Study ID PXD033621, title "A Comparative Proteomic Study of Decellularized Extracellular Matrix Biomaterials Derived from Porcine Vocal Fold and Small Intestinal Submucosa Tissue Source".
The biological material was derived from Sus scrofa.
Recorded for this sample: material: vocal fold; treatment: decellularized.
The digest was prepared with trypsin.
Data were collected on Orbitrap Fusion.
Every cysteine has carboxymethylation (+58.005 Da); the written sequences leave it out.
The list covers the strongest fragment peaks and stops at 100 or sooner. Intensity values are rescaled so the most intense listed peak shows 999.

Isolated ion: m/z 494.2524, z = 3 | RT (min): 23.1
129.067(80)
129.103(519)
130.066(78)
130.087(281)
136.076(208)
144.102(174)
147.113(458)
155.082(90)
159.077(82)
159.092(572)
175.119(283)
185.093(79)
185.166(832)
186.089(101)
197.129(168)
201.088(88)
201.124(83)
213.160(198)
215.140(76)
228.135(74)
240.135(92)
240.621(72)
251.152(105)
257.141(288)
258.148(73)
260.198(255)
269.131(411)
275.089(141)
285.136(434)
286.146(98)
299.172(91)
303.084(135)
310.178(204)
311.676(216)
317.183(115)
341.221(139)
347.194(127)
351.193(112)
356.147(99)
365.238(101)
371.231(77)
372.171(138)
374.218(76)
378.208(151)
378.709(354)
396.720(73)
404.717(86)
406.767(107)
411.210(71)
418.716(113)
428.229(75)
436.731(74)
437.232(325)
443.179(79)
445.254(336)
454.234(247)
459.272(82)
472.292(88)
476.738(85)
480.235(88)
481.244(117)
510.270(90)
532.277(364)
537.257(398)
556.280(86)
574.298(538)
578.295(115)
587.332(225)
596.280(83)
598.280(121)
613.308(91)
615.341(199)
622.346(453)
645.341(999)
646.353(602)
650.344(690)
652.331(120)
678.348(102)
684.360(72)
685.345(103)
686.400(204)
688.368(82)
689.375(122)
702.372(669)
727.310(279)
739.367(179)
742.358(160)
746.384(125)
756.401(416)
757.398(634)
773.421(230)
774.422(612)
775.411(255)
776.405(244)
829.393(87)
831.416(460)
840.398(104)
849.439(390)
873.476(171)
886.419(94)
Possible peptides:
* RGHEGLWAEAQAR 99%
Modified residues: none; Calculated monoisotopic mass: 1479.7331 Da; Intensity explained: 27%; Residues whose order the peaks leave open: R1-H3, Q11-A12
Explained peaks:
y1	175.119
y3	374.218
y4	445.254
y5	574.298
y6	645.341
y7	831.416
b3	351.193
b4	480.235
b4++	240.621
b5	537.257
b5++	269.131
b6	650.344
b7++	418.716
b8++	454.234
y4-NH3	428.229
a6	622.346
Imm-W	159.092
Another precursor seems to contribute: LVQLGQAEK, charge 2, m/z 493.29; its peaks: y1 147.113, b2 213.160, b3 341.221, y3 347.194, y5 532.277, y7 773.421